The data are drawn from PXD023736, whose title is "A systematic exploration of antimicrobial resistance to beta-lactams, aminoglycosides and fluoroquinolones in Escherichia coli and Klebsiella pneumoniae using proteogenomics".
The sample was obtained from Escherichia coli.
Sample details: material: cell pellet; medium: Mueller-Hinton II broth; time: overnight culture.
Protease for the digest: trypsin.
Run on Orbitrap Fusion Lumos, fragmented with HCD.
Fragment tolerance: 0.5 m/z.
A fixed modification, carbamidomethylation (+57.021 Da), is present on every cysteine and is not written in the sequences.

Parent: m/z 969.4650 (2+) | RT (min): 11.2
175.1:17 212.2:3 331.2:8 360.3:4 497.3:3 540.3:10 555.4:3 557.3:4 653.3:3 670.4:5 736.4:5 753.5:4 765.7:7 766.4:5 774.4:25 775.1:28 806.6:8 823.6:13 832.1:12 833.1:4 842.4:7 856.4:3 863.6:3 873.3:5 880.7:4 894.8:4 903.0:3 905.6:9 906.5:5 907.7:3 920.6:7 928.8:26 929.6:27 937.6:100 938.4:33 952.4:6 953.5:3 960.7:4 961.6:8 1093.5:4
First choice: NPDSSLNQQHM[+15.9949]LPERR
Match probability: 90%
Mods: oxidation on M11
Share of listed intensity explained: 47%
Bond coverage: 7 of 15
From protein: Uncharacterized protein YhhA (yhhA, P0ADX7)
Protein positions: 109-124
Neutral mass: 1936.915 Da
Order not fixed by the main ion series: N1-P2, S4-Q8, Q9-M11, P13-E14
Peaks accounted for:
* 175.1 = y1
* 331.2 = y2
* 557.3 = y4
* 670.4 = y5
* 806.6 = y13^2
* 212.2 = b2
* 856.4 = b8
* 540.3 = y4-17
* 653.3 = y5-17
* 937.6 = y7-17
* 1093.5 = a10
* 960.7 = parent-18^2
* 938.4 = y7-17 M+1